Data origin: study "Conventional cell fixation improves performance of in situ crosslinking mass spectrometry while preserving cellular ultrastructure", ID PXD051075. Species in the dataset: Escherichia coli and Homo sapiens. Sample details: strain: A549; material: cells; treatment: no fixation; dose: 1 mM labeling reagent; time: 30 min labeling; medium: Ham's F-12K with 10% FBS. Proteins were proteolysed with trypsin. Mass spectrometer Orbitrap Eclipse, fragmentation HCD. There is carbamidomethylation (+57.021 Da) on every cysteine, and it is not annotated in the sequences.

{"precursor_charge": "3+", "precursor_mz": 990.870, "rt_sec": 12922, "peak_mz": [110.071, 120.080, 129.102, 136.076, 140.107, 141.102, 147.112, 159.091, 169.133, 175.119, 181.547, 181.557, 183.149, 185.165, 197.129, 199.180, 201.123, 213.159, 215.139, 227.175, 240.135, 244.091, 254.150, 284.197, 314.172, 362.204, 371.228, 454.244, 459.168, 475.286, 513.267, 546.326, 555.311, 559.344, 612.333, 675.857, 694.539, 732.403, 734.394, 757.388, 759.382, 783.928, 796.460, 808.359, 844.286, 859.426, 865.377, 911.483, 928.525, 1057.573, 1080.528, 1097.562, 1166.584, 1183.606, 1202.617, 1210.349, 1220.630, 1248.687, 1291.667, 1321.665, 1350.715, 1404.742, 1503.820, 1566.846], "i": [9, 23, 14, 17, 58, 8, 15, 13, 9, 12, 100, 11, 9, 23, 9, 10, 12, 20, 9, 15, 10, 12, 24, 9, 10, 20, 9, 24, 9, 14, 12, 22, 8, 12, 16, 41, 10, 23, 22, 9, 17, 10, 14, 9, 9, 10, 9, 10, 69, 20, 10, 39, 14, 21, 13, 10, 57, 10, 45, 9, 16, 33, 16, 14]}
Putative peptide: VIADNVK(prop)DWSK(prop)VVLAYEPVWAIGTGK, probability 0.85; alternatively another sequence or form, probability 0.15
Modifications: propionylation on K7 and propionylation on K11 | Backbone bonds with an ion: 18 of 25 | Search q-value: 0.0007 | Protein match: Triosephosphate isomerase (TPI1, P60174) | Order taken from the database: V1-I2, D4-N5, S10-V12, P18-V19, G23-G25
Annotation:
- 928.525: y9
- 1220.630: y11
- 1291.667: y12
- 675.857: b11-H2O++
- 1097.562: b9
- 1404.742: y13
- 454.244: PVWA internal
- 732.403: y7
- 185.165: a2
- 734.394: b12++
- 546.326: y6
- 362.204: y4
- 1057.573: y10
- 213.159: b2
- 136.076: Y immonium
- 1503.820: y14
- 1350.715: b11-H2O
- 612.333: b6
- 147.112: y1
- 475.286: y5
- 796.460: b7
- 129.102: y1-H2O
- 1166.584: b10-H2O
- 1566.846: b13
- 159.091: W immonium
- 1202.617: y11-H2O
- 513.267: b5
- 783.928: b13++
- 911.483: b8
- 1080.528: b9-NH3
- 371.228: SK(prop)V internal
- 284.197: b3
- 197.129: PV internal
- 169.133: PV-CO internal